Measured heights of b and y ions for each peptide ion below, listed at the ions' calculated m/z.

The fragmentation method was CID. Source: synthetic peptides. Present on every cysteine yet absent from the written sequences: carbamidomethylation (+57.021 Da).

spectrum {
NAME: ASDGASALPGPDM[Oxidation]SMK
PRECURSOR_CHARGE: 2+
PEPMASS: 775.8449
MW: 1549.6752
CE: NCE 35
1149.528; 0.070 = y11+
1062.496; 0.040 = y10+
1039.469; 0.010 = b12+
991.459; 0.170 = y9+
878.375; 1.000 = y8+
827.389; 0.010 = b10+
740.326; 0.020 = y15++
724.300; 0.020 = y6+
696.810; 0.030 = y14++
673.315; 0.300 = b8+
639.297; 0.070 = y13++
627.248; 0.010 = y5+
610.786; 0.010 = y12++
560.231; 0.050 = b7+
512.221; 0.020 = y4+
489.194; 0.010 = b6+
439.691; 0.010 = y8++
402.162; 0.020 = b5+
331.125; 0.010 = b4+
}

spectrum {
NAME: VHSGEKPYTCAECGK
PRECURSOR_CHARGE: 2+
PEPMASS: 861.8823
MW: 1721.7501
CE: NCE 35
1576.652; 0.010 = b14+
1486.630; 0.280 = y13+
1399.598; 0.180 = y12+
1359.600; 0.140 = b12+
1342.577; 0.030 = y11+
1230.557; 0.060 = b11+
1213.534; 0.190 = y10+
1159.520; 0.040 = b10+
1085.439; 1.000 = y9+
999.489; 0.050 = b9+
988.386; 0.050 = y8+
898.442; 0.040 = b8+
825.323; 0.150 = y7+
812.348; 0.210 = y14++
788.830; 0.020 = b14++
760.319; 0.030 = b13++
743.819; 0.250 = y13++
735.378; 0.060 = b7+
724.275; 0.120 = y6+
700.303; 0.030 = y12++
680.304; 0.020 = b12++
638.326; 0.250 = b6+
564.245; 0.040 = y5+
510.231; 0.160 = b5+
493.208; 0.060 = y4+
364.165; 0.080 = y3+
324.167; 0.040 = b3+
}

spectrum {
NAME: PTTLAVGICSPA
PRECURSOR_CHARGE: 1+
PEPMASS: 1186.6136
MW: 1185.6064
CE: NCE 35
1097.566; 0.070 = b11+
1000.513; 1.000 = b10+
988.513; 0.050 = y10+
913.481; 0.400 = b9+
887.466; 0.190 = y9+
774.381; 0.170 = y8+
753.451; 0.550 = b8+
703.344; 0.300 = y7+
640.366; 0.280 = b7+
604.276; 0.200 = y6+
583.345; 0.330 = b6+
547.254; 0.080 = y5+
484.277; 0.100 = b5+
434.170; 0.030 = y4+
413.239; 0.020 = b4+
}